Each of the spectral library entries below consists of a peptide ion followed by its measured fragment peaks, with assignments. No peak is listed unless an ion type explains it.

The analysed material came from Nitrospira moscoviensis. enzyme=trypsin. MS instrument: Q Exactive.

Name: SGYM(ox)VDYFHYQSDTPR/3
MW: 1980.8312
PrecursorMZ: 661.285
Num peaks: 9
158.093 21 y1-NH3
175.120 83 y1
272.173 28 y2
308.125 53 b3
373.221 62 y3
575.279 33 y5
703.334 55 y6
866.404 100 y7
1003.454 48 y8
Posterior probability: 0.99

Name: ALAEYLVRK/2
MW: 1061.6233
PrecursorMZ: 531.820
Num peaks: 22
84.045 11 imm(E-H2O)
84.082 42 imm(K-NH3)
86.097 95 imm(L/I)
102.056 6 imm(E)
112.088 4 imm(R-NH3)
129.103 54 y1-H2O
130.087 23 y1-NH3
136.076 21 imm(Y)
147.113 25 y1
157.134 100 a2
173.093 12 internal AE-CO
185.129 63 b2
201.087 13 internal AE
256.165 15 b3
303.215 5 y2
364.151 5 internal AEY
402.283 8 y3
439.758 5 y7 2+
515.369 13 y4
678.430 25 y5
807.472 16 y6
878.511 35 y7
Posterior probability: 0.99

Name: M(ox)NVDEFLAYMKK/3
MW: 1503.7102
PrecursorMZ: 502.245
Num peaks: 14
104.054 11 imm(M)
120.081 100 imm(F)
129.103 76 y1-H2O
130.086 13 y1-NH3
136.076 72 imm(Y)
147.113 17 y1
257.198 7 y2-H2O
262.087 10 b2
275.209 22 y2
348.192 7 internal LAY
361.154 11 b3
406.249 11 y3
569.312 18 y4
640.349 27 y5
Posterior probability: 0.99

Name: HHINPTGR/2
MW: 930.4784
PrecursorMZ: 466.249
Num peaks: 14
70.066 30 imm(P)
86.097 8 imm(L/I)
110.072 100 imm(H)
175.119 13 y1
223.156 16 internal HI-CO
232.141 6 y2
247.131 8 a2
251.149 7 internal HI
275.126 28 b2
370.199 12 b3-H2O
430.241 10 y4
544.287 24 y5
657.372 27 y6
794.417 14 y7
Posterior probability: 0.99

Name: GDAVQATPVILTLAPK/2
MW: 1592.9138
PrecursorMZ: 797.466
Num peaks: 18
129.103 29 y1-H2O
147.113 14 y1
173.056 12 b2
216.098 17 a3
244.093 100 b3
244.166 35 y2
299.172 10 internal AVQ
310.213 24 internal PVI
315.167 19 a4
315.205 11 y3
343.162 17 b4
423.297 11 internal PVIL
524.345 13 internal PVILT
529.338 12 y5
642.417 12 y6
951.627 32 y9
1052.680 15 y10
1123.712 13 y11
Posterior probability: 0.99